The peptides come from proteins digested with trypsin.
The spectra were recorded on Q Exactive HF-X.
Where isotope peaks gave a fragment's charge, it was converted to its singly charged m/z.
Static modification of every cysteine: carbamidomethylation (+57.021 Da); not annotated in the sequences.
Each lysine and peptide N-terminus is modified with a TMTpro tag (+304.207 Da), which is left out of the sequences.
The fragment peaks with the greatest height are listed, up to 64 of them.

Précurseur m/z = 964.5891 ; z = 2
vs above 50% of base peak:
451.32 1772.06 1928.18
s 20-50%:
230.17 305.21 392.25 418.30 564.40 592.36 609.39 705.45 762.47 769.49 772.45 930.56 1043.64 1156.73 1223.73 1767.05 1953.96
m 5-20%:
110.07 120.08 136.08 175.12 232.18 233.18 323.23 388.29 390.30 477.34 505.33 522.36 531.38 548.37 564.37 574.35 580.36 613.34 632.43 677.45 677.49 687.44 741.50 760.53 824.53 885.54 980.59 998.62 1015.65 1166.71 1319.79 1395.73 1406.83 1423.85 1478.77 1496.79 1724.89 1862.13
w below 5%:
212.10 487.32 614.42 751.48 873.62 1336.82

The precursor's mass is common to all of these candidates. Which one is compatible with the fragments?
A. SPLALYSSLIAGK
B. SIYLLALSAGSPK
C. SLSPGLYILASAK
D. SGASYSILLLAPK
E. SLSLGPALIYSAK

E, peptide SLSLGPALIYSAK.

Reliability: high
What each peak is:
136.08 immonium Y
305.21 tag ion
392.25 b1+
451.32 y1+
477.34 a2+
487.32 b2-H2O+
505.33 b2+
522.36 y2+
564.37 a3+
574.35 b3-H2O+
592.36 b3+
609.39 y3+
677.45 a4+
687.44 b4-H2O+
705.45 b4+
762.47 b5+
772.45 y4+
885.54 y5+
930.56 b7+
998.62 y6+
1015.65 a8+
1043.64 b8+
1156.73 b9+
1166.71 y8+
1223.73 y9+
1319.79 b10+
1336.82 y10+
1406.83 b11+
1423.85 y11+
1928.18 p+